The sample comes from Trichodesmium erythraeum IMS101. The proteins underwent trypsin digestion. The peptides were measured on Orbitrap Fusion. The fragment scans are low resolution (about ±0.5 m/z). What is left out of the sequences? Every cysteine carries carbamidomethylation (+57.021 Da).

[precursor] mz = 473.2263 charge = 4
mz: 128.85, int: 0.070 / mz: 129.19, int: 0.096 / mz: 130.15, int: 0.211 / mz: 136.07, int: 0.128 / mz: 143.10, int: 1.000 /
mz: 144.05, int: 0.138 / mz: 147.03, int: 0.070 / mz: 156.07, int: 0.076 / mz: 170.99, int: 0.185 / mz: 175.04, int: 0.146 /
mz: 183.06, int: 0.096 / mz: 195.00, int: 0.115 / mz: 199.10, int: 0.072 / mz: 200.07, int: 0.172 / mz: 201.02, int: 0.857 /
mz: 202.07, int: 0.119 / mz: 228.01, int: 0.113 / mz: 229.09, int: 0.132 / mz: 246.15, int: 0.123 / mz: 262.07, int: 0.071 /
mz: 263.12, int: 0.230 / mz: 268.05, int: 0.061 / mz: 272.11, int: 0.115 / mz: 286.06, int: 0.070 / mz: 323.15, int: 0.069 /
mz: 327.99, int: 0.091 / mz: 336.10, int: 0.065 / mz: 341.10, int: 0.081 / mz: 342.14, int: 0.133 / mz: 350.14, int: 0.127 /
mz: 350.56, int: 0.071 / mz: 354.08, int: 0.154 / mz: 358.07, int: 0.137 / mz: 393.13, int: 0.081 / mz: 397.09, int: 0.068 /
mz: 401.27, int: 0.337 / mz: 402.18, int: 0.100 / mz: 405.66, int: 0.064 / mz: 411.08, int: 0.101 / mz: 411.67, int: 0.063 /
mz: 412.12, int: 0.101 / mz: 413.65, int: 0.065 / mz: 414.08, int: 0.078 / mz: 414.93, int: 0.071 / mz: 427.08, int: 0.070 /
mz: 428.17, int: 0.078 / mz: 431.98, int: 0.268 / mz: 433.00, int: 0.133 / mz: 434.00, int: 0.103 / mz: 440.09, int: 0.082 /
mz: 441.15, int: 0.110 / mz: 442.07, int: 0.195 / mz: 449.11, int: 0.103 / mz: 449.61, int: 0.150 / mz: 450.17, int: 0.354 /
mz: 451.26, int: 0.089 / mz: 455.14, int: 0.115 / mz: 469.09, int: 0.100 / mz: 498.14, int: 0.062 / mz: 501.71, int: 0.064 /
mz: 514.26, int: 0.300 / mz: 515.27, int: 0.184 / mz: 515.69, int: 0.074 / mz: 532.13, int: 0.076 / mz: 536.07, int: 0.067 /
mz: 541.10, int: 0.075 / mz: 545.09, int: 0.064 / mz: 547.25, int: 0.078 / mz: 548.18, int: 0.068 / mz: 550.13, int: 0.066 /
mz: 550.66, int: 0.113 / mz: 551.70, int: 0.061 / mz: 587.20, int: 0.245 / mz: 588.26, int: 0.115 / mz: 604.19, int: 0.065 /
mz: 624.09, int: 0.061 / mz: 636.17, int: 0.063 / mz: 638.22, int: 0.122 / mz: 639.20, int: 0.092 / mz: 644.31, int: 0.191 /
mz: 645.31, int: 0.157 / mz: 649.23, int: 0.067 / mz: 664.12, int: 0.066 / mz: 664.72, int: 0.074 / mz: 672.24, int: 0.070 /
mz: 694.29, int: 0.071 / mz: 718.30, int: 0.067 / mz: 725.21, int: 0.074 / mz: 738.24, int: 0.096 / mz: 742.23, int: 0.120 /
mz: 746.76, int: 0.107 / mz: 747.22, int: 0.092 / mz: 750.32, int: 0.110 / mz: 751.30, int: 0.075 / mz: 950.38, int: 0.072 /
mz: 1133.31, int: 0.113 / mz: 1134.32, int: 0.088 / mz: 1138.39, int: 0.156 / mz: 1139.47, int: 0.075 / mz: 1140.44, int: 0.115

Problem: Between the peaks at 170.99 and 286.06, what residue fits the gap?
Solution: Gap of 115.07 observed, consistent with residue mass 115.03 for aspartate (D).

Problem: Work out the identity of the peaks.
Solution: 143.10 = a2, 450.17 = y4, 587.20 = y5, 170.99 = b2, 1138.39 = y10, 229.09 = y2-NH3, 136.07 = immonium Y, 246.15 = y2, 638.22 = y11²⁺, 1140.44 = b11, 588.26 = y5 isotope, 228.01 = y2-H2O, 750.32 = y6, 746.76 = y13²⁺, 411.08 = y7²⁺, 451.26 = y4 isotope, 393.13 = y3, 541.10 = y9²⁺, 1139.47 = y10 isotope, 950.38 = y8, 147.03 = y1, 286.06 = b3, 268.05 = b3-H2O

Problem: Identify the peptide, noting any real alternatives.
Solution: {"GLDISEHGMEAYHGFVK": "99%"}

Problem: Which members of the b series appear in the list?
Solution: b2, b3 and b11.

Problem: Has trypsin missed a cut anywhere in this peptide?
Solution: Zero missed sites.

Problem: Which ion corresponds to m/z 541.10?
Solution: m/z 541.10, ion y9²⁺, the last 9 residues (MEAYHGFVK), charge 2+.